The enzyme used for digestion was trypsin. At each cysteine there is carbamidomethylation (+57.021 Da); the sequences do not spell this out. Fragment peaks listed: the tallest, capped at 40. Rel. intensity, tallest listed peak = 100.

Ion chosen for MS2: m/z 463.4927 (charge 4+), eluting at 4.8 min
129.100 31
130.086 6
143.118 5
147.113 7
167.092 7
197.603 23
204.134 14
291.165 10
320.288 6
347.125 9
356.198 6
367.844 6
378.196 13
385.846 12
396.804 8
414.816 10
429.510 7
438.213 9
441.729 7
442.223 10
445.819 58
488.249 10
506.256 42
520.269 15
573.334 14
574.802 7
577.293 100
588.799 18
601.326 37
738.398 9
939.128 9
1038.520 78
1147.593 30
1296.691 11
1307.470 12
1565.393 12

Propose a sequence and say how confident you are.
ERTTLHGSVGHVAGASSGK (99%)

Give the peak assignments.
147.113 is y1 +K; 204.134 is y2 +G; 291.165 is y3 +S; 378.196 is y4 +S; 506.256 is y6 +GA; 577.293 is y7 +A; 488.249 is b4; 601.326 is b5 +L; 738.398 is b6 +H; 441.729 is b8²⁺ +GS; 1038.520 is b10 +VG; 129.100 is y1-H2O; 130.086 is y1-NH3; 520.269 is y12-NH3²⁺; 573.334 is a5

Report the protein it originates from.
Phytanoyl-CoA dioxygenase family protein (SMACR_03481, A0A8S8ZXQ5), residues 219 to 237.

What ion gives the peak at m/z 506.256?
m/z 506.256: y6, the last 6 residues (GASSGK), charge 1+.

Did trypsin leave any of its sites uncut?
Uncut after R2; total 1.